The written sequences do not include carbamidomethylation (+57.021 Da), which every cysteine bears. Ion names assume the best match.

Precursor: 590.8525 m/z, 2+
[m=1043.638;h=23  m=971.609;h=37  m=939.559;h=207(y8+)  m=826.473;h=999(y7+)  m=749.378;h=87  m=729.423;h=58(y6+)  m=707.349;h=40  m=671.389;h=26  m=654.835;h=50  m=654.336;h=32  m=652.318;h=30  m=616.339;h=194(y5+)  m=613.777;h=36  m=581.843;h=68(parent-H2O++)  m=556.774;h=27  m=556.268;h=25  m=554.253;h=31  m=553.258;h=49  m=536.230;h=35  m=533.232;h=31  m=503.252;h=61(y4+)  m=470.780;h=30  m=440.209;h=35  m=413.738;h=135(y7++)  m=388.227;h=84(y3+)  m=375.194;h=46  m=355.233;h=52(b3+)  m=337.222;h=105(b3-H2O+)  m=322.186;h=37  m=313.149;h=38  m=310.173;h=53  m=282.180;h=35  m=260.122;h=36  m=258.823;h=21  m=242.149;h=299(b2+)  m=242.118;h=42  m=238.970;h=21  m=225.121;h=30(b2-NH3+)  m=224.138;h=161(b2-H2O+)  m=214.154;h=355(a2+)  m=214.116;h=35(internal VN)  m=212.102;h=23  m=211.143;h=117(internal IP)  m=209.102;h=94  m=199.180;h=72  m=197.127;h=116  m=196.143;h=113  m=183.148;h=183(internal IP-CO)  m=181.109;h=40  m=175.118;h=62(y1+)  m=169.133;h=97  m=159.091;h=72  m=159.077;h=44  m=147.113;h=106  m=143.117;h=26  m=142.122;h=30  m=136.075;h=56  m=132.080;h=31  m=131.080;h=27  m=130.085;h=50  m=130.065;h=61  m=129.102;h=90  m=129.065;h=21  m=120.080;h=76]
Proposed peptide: QIIPIIDVNR, probability 0.90
Share of listed intensity explained: 59%
Backbone bonds with an ion: 7 of 9
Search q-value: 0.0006
From protein: ubiquitinyl hydrolase 1 (otub-2, Q9N4T5)
Taxon: Caenorhabditis elegans
Order not shown by the fragments: Q1-I2, V8-N9

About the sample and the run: Species sampled: Caenorhabditis elegans. Recorded for this sample: material: embryos; treatment: heat stress (26 °C); extract: GFP-Trap immunoprecipitation. Digestion was done with trypsin. MS2 spectra: HCD, acquired on Orbitrap Exploris 480.